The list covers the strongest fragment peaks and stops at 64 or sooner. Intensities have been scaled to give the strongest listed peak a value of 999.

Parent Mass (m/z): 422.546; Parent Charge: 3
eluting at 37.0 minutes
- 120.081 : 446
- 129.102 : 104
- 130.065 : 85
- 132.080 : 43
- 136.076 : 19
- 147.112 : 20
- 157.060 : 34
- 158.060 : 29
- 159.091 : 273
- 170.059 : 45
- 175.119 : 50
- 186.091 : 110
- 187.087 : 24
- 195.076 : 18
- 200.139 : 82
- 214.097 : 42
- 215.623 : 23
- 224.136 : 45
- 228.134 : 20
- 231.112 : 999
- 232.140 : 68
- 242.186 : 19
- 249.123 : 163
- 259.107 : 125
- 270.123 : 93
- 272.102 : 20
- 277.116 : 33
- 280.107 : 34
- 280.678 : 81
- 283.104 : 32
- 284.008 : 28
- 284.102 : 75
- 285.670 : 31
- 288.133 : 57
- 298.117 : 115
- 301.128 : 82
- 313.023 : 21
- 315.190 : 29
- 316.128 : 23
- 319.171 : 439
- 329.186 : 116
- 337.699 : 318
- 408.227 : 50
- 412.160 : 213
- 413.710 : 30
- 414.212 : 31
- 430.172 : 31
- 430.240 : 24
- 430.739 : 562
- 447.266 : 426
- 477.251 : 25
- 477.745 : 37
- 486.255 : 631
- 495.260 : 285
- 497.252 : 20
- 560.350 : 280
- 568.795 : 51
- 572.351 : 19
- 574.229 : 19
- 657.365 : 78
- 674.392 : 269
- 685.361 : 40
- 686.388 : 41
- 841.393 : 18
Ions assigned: {"y1 +R": 175.12, "y2 +G": 232.14, "y3 +S": 319.17, "y4 +K": 447.27, "y4^2": 224.14, "y5 +L": 560.35, "y5^2": 280.68, "y6 +N": 674.39, "y6^2": 337.70, "y7^2 +W": 430.74, "y8^2 +E": 495.26, "y9^2 +F": 568.80, "b2 +EF": 277.12, "y4-NH3": 430.24, "y4-NH3^2": 215.62, "y6-NH3": 657.37, "y6-NH3^2": 329.19, "y8-H2O^2": 486.26, "b2-H2O": 259.11, "b4-H2O": 574.23, "a2": 249.12, "NL-CO internal": 200.14, "NL internal": 228.13, "LK internal": 242.19, "EW-CO internal": 288.13, "EW-H2O internal": 298.12, "WN internal": 301.13, "EW internal": 316.13, "EWN-H2O internal": 412.16, "WNL internal": 414.21, "EWN internal": 430.17, "imm. F": 120.08, "imm. W": 159.09}
Candidate: EFEWNLKSGR
Probability: 0.99
Not ruled out: none found
Formula: C57H84N16O17
Calculated mass: 1264.6200 Da
Explained intensity: 71%
Protein: YTH domain-containing family protein 1 (YTHDF1, Q9BYJ9)
Residues the ladder does not order: none

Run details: Sample species: Homo sapiens. Cleavage enzyme: trypsin. Fragmentation technique: HCD.